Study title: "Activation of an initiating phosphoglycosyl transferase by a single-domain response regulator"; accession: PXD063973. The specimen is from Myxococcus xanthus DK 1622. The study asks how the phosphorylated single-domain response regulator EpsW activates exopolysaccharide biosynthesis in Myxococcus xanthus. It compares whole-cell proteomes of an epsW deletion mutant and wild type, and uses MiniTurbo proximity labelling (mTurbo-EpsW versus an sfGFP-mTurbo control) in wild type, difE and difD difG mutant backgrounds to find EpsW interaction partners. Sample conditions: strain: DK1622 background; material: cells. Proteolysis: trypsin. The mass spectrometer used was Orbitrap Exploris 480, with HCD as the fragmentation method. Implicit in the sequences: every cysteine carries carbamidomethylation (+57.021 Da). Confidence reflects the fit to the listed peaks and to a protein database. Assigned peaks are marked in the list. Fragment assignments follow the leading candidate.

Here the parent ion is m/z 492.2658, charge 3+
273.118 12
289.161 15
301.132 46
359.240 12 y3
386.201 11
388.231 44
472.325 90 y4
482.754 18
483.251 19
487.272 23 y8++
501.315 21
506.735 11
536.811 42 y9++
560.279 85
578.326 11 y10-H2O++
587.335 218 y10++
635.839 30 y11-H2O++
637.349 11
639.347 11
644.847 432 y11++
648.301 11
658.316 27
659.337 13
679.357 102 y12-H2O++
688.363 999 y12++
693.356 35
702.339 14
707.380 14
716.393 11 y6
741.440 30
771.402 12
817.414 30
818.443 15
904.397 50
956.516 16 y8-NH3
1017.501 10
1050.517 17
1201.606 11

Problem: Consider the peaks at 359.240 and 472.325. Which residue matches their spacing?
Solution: gap=113.085; residue=leucine or isoleucine (L/I); residue mass=113.084

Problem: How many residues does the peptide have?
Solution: It contains 13 residues.

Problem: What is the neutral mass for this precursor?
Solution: 1473.776 Da [(m/z − 1.00728) × 3].

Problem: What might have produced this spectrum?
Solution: VSDTVRTEDLLAR, 0.99

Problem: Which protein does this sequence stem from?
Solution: diguanylate cyclase (MXAN_5199, Q1D1X1), residues 205 to 217.